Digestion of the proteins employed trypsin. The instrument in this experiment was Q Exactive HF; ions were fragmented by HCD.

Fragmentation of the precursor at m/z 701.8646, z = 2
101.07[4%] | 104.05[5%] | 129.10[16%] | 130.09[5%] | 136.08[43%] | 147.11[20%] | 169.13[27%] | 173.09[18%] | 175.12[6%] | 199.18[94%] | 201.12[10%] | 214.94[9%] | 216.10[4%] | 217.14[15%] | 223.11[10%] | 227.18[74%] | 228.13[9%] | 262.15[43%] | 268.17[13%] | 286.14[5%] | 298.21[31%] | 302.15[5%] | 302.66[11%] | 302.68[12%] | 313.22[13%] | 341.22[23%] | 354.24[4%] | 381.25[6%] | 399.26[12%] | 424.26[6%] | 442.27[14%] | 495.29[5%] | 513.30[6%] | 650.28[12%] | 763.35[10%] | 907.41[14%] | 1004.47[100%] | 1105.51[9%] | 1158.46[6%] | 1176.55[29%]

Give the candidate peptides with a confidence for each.
1. IIATPGSLGESDSR	99%

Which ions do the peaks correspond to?
175.12 y1
262.15 y2
650.28 y6
763.35 y7
907.41 y9
1004.47 y10
1105.51 y11
1176.55 y12
227.18 b2
298.21 b3
399.26 b4
381.25 b4-18
199.18 a2
173.09 internal-AT
201.12 internal-SL

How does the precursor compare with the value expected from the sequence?
Error +3.3 ppm vs. calculated m/z 701.8623.